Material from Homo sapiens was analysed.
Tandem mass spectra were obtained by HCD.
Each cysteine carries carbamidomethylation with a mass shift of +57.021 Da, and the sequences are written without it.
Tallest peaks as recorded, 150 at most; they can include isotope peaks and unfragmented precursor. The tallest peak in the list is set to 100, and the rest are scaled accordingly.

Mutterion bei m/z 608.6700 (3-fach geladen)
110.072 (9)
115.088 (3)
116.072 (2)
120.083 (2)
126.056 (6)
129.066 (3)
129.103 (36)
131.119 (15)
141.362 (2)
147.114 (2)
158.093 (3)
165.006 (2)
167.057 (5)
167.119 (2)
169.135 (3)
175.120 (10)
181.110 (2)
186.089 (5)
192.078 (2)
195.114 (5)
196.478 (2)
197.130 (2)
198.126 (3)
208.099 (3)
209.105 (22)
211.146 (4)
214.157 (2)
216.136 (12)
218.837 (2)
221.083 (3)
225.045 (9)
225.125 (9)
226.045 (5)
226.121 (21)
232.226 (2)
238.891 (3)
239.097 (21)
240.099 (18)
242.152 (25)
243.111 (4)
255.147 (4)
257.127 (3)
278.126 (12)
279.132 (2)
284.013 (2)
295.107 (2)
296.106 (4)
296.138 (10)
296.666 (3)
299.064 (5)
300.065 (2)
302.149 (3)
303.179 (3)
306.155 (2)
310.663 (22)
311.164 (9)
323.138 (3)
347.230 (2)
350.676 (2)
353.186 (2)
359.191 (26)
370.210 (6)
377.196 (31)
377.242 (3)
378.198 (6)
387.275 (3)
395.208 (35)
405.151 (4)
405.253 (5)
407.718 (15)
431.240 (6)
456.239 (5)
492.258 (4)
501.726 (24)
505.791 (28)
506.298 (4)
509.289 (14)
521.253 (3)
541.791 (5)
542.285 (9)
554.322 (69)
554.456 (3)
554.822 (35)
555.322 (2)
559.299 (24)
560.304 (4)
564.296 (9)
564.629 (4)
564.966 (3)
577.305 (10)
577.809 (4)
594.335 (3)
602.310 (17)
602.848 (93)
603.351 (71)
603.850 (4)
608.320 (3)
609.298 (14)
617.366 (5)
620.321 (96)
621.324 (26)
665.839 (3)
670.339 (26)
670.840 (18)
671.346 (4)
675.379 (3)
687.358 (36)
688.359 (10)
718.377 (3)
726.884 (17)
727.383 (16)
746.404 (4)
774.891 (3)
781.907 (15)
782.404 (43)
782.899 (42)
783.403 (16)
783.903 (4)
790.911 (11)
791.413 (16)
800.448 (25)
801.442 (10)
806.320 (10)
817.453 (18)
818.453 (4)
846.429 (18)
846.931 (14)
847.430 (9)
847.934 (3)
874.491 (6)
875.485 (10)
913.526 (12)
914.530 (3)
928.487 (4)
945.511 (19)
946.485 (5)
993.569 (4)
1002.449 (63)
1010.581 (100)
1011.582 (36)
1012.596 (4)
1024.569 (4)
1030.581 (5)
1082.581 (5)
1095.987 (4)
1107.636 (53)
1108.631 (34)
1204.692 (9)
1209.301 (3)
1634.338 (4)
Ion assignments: 110.072 Imm-H, 158.093 y1-NH3, 167.119 internal PP-CO, 169.135 internal VP-CO, 175.120 y1, 181.110 a2, 195.114 internal PP, 197.130 internal VP, 198.126 internal PQ-CO, 209.105 b2, 211.146 internal PL, 214.157 internal LQ-CO, 226.121 internal PQ, 242.152 internal LQ, 257.127 internal QQ, 278.126 b3-H2O, 279.132 b3-H2O isotope, 296.138 b3, 302.149 b6-NH3++, 303.179 y2, 310.663 b6++, 311.164 b6++ isotope, 350.676 b7-NH3++, 359.191 b7++, 370.210 internal LQQ, 377.196 b4-H2O, 378.198 b4-H2O isotope, 395.208 b4, 405.253 internal PPPL, 407.718 b8++, 431.240 y3, 456.239 b9++, 492.258 b5, 505.791 y8++, 506.298 y8++ isotope, 554.322 y9++, 554.822 y9++ isotope, 555.322 y9++ 2nd isotope, 559.299 y4, 560.304 y4 isotope, 594.335 y10-NH3++, 602.310 b6-H2O, 602.848 y10++, 603.351 y10++ isotope, 603.850 y10++ 2nd isotope, 620.321 b6, 621.324 b6 isotope, 670.339 y5-NH3, 671.346 y5-NH3 isotope, 687.358 y5, 688.359 y5 isotope, 800.448 y6, 913.526 y7, 914.530 y7 isotope, 1010.581 y8, 1011.582 y8 isotope, 1024.569 b10, 1107.636 y9, 1108.631 y9 isotope, 1204.692 y10
Sequence: AHSVPQPPPLLQQQQR
Est. probability: 99%
Cleavages seen: 14 of 15
Source protein: CUGBP Elav-like family member 5 (CELF5, Q8N6W0)
Position in protein: 379-394
Protein's organism: Homo sapiens
Observed mass: 1822.988 Da